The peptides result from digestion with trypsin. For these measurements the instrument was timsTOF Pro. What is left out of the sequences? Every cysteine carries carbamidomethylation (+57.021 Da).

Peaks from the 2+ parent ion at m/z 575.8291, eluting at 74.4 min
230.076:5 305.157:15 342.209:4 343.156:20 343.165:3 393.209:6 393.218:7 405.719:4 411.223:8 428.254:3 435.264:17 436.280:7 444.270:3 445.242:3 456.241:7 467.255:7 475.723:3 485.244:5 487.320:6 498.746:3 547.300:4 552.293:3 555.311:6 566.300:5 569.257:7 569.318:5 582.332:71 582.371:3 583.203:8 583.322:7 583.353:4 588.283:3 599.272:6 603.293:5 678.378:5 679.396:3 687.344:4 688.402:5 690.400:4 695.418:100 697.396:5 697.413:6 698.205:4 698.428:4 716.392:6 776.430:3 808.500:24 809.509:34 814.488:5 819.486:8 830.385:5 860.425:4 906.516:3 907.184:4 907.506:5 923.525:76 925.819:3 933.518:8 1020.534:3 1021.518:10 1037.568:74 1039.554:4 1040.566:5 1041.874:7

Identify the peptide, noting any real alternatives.
#1 INDILFLFR - firm

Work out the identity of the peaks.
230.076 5 internal ND
305.157 15 y2-NH3
342.209 4 ?
343.156 20 b3
343.165 3 ?
393.209 6 ?
393.218 7 ?
405.719 4 ?
411.223 8 ?
428.254 3 ?
435.264 17 y3
436.280 7 ?
444.270 3 ?
445.242 3 ?
456.241 7 b4
467.255 7 ?
475.723 3 ?
485.244 5 ?
487.320 6 internal ILFL
498.746 3 ?
547.300 4 ?
552.293 3 b5-NH3
555.311 6 ?
566.300 5 ?
569.257 7 ?
569.318 5 b5
582.332 71 y4
582.371 3 ?
583.203 8 ?
583.322 7 ?
583.353 4 ?
588.283 3 ?
599.272 6 ?
603.293 5 ?
678.378 5 ?
679.396 3 ?
687.344 4 ?
688.402 5 ?
690.400 4 ?
695.418 100 y5
697.396 5 ?
697.413 6 ?
698.205 4 ?
698.428 4 ?
716.392 6 b6
776.430 3 ?
808.500 24 y6
809.509 34 ?
814.488 5 ?
819.486 8 ?
830.385 5 ?
860.425 4 ?
906.516 3 ?
907.184 4 ?
907.506 5 ?
923.525 76 y7
925.819 3 ?
933.518 8 ?
1020.534 3 y8-NH3
1021.518 10 ?
1037.568 74 y8
1039.554 4 ?
1040.566 5 ?
1041.874 7 ?

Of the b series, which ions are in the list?
b3, b4, b5 and b6.

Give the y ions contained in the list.
y3, y4, y5, y6, y7 and y8.

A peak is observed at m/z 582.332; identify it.
m/z 582.332 corresponds to y4, i.e. the last 4 residues (FLFR), charge 1+.

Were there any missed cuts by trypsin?
None.